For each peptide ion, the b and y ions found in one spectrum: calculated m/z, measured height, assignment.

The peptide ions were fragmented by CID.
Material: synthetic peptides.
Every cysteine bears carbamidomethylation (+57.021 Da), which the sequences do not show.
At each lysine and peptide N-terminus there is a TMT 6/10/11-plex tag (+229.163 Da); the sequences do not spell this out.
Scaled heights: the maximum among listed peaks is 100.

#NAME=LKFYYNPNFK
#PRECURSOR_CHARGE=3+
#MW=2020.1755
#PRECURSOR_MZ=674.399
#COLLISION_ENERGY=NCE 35
Peak,Mass,relative abundance,label
1,343.254,2,b(1)
2,350.760,4,b(2)(2+)
3,367.724,13,y(4)(2+)
4,376.276,9,y(1)
5,424.745,9,y(5)(2+)
6,505.826,26,b(4)(2+)
7,523.344,12,y(2)
8,587.357,25,b(5)(2+)
9,637.387,8,y(3)
10,644.379,100,b(6)(2+)
11,692.905,6,b(7)(2+)
12,734.440,39,y(4)
13,749.927,11,b(8)(2+)
14,823.461,7,b(9)(2+)
15,839.971,8,y(9)(2+)
16,847.581,2,b(3)
17,848.483,11,y(5)
18,1010.644,2,b(4)
19,1011.546,8,y(6)
20,1173.707,3,b(5)
21,1174.609,3,y(7)
22,1287.750,8,b(6)

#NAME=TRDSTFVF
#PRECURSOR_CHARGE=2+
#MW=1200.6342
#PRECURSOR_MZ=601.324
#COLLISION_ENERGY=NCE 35
Peak,Mass,relative abundance,label
1,265.155,7,y(2)
2,331.218,2,b(1)
3,345.193,2,b(4)(2+)
4,395.716,3,b(5)(2+)
5,469.251,49,b(6)(2+)
6,487.319,2,b(2)
7,518.785,100,b(7)(2+)
8,790.426,2,b(5)
9,871.431,1,y(7)
10,937.494,18,b(6)
11,1036.562,9,b(7)

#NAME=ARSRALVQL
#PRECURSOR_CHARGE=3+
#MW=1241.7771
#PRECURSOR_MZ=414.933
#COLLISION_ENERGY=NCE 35
Peak,Mass,relative abundance,label
1,132.102,8,y(1)
2,229.158,8,b(2)(2+)
3,350.724,17,b(4)(2+)
4,386.243,8,b(5)(2+)
5,442.785,42,b(6)(2+)
6,471.796,8,y(8)(2+)
7,492.319,83,b(7)(2+)
8,543.350,42,y(5)
9,544.340,17,b(3)
10,556.349,100,b(8)(2+)

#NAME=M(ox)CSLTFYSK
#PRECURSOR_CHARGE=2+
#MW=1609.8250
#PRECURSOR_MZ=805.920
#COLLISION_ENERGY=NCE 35
Peak,Mass,relative abundance,label
1,376.276,51,y(1)
2,377.206,34,b(1)
3,463.308,74,y(2)
4,537.236,12,b(2)
5,624.268,18,b(3)
6,626.371,100,y(3)
7,737.352,30,b(4)
8,773.440,22,y(4)
9,838.400,33,b(5)
10,874.487,94,y(5)
11,985.468,31,b(6)
12,987.571,30,y(6)
13,1074.603,43,y(7)
14,1148.532,43,b(7)
15,1234.634,71,y(8)
16,1235.564,57,b(8)

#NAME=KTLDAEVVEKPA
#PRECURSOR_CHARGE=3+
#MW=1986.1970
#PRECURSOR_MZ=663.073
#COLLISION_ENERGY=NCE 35
Peak,Mass,relative abundance,label
1,344.742,3,b(2)(2+)
2,401.284,6,b(3)(2+)
3,458.797,100,b(4)(2+)
4,494.316,11,b(5)(2+)
5,544.366,19,y(3)
6,558.837,56,b(6)(2+)
7,587.428,3,b(1)
8,593.829,6,y(9)(2+)
9,608.371,53,b(7)(2+)
10,673.408,14,y(4)
11,722.427,39,b(9)(2+)
12,772.477,22,y(5)
13,871.545,8,y(6)
14,901.056,28,b(10)(2+)
15,916.587,19,b(4)
16,1000.588,3,y(7)
17,1071.625,17,y(8)
18,1116.667,3,b(6)

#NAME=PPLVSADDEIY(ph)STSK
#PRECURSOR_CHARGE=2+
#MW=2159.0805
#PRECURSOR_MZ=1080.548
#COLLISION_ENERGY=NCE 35
Peak,Mass,relative abundance,label
1,376.276,33,y(1)
2,424.276,2,b(2)
3,463.308,10,y(2)
4,537.360,26,b(3)
5,564.355,7,y(3)
6,626.289,2,y(8)(2+)
7,636.428,53,b(4)
8,651.387,18,y(4)
9,683.802,3,y(9)(2+)
10,719.321,5,y(10)(2+)
11,723.460,21,b(5)
12,762.837,4,y(11)(2+)
13,794.497,14,b(6)
14,812.371,6,y(12)(2+)
15,868.913,5,y(13)(2+)
16,894.417,19,y(5)
17,909.524,88,b(7)
18,917.440,4,y(14)(2+)
19,1007.501,31,y(6)
20,1024.551,100,b(8)
21,1136.544,9,y(7)
22,1153.594,27,b(9)
23,1251.571,58,y(8)
24,1266.678,17,b(10)
25,1366.598,16,y(9)
26,1437.635,14,y(10)
27,1509.708,14,b(11)
28,1524.667,47,y(11)
29,1596.740,2,b(12)
30,1623.735,17,y(12)
31,1697.787,2,b(13)
32,1736.819,4,y(13)
33,1784.819,7,b(14)
34,1833.872,14,y(14)

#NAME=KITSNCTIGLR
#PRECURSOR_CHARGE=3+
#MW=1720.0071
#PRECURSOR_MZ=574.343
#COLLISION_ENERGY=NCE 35
Peak,Mass,relative abundance,label
1,175.119,9,y(1)
2,280.182,25,y(5)(2+)
3,294.218,32,b(1)(2+)
4,345.224,7,y(3)
5,350.760,27,b(2)(2+)
6,401.284,34,b(3)(2+)
7,444.800,14,b(4)(2+)
8,458.309,11,y(4)
9,501.821,32,b(5)(2+)
10,559.356,73,y(5)
11,581.836,16,b(6)(2+)
12,587.428,9,b(1)
13,632.360,61,b(7)(2+)
14,688.902,45,b(8)(2+)
15,700.512,2,b(2)
16,717.413,100,b(9)(2+)
17,719.387,11,y(6)
18,773.955,39,b(10)(2+)
19,801.560,2,b(3)
20,833.430,9,y(7)
21,920.462,20,y(8)
22,1021.510,20,y(9)
23,1134.594,11,y(10)

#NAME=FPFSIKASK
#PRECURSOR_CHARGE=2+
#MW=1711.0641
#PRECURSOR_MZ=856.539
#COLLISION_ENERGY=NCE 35
Peak,Mass,relative abundance,label
1,376.276,5,y(1)
2,377.239,24,b(1)
3,446.305,2,y(4)(2+)
4,463.308,6,y(2)
5,474.291,1,b(2)
6,502.847,1,y(5)(2+)
7,534.345,9,y(3)
8,546.363,4,y(6)(2+)
9,589.871,4,b(6)(2+)
10,621.360,5,b(3)
11,625.389,2,b(7)(2+)
12,668.424,100,y(8)(2+)
13,708.392,6,b(4)
14,821.476,6,b(5)
15,891.603,14,y(4)
16,1004.687,5,y(5)
17,1091.719,9,y(6)
18,1178.734,11,b(6)
19,1238.787,5,y(7)
20,1249.771,6,b(7)
21,1335.840,72,y(8)
22,1336.803,43,b(8)

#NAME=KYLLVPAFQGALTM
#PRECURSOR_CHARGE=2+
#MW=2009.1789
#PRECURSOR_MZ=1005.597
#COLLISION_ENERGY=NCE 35
Peak,Mass,relative abundance,label
1,587.428,4,b(1)
2,620.307,2,y(6)
3,622.413,8,b(7)(2+)
4,695.947,9,b(8)(2+)
5,750.491,3,b(2)
6,759.976,23,b(9)(2+)
7,767.376,3,y(7)
8,788.487,23,b(10)(2+)
9,824.005,97,b(11)(2+)
10,863.576,7,b(3)
11,880.547,31,b(12)(2+)
12,931.071,17,b(13)(2+)
13,935.466,32,y(9)
14,976.660,27,b(4)
15,1034.534,3,y(10)
16,1075.728,100,b(5)
17,1243.818,7,b(7)
18,1390.886,7,b(8)
19,1518.945,4,b(9)
20,1647.003,1,b(11)

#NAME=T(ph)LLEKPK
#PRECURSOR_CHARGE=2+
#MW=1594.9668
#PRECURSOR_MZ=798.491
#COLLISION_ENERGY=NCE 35
Peak,Mass,relative abundance,label
1,376.276,16,y(1)
2,411.184,21,b(1)
3,473.328,100,y(2)
4,480.318,5,y(4)(2+)
5,524.268,6,b(2)
6,536.860,5,y(5)(2+)
7,562.330,5,b(5)(2+)
8,593.402,54,y(6)(2+)
9,610.856,13,b(6)(2+)
10,637.352,23,b(3)
11,766.395,88,b(4)
12,830.586,71,y(3)
13,959.629,38,y(4)
14,1072.713,37,y(5)
15,1123.653,50,b(5)
16,1185.797,61,y(6)
17,1220.706,1,b(6)

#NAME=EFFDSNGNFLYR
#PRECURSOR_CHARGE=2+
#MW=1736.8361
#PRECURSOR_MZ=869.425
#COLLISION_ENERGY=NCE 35
Peak,Mass,relative abundance,label
1,338.182,2,y(2)
2,359.213,14,b(1)
3,451.266,2,y(3)
4,506.281,14,b(2)
5,543.254,1,y(9)(2+)
6,598.335,4,y(4)
7,653.350,11,b(3)
8,690.323,7,y(11)(2+)
9,712.378,2,y(5)
10,768.377,100,b(4)
11,769.399,28,y(6)
12,855.409,5,b(5)
13,883.442,4,y(7)
14,969.452,5,b(6)
15,970.474,96,y(8)
16,1026.473,3,b(7)
17,1085.501,13,y(9)
18,1140.516,8,b(8)
19,1232.569,15,y(10)
20,1287.584,9,b(9)
21,1379.638,21,y(11)
22,1400.668,8,b(10)
23,1563.732,9,b(11)

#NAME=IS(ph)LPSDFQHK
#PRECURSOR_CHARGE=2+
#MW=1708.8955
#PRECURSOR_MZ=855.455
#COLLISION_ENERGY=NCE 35
Peak,Mass,relative abundance,label
1,343.254,15,b(1)
2,376.276,24,y(1)
3,495.764,1,y(6)(2+)
4,510.253,5,b(2)
5,513.335,16,y(2)
6,544.290,3,y(7)(2+)
7,623.337,14,b(3)
8,641.393,5,y(3)
9,667.821,5,b(9)(2+)
10,684.332,2,y(9)(2+)
11,720.389,1,b(4)
12,788.462,80,y(4)
13,903.489,4,y(5)
14,922.448,41,b(6)
15,990.521,3,y(6)
16,1069.517,17,b(7)
17,1087.573,100,y(7)
18,1197.575,6,b(8)
19,1200.657,35,y(8)
20,1334.634,7,b(9)
21,1367.656,3,y(9)

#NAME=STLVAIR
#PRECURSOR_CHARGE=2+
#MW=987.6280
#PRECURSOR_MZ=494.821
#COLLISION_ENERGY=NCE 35
Peak,Mass,relative abundance,label
1,175.119,29,y(1)
2,229.658,2,y(4)(2+)
3,288.203,3,y(2)
4,317.202,7,b(1)
5,359.240,4,y(3)
6,418.250,6,b(2)
7,458.309,7,y(4)
8,531.334,28,b(3)
9,571.393,7,y(5)
10,630.402,50,b(4)
11,672.440,13,y(6)
12,701.440,100,b(5)
13,814.524,42,b(6)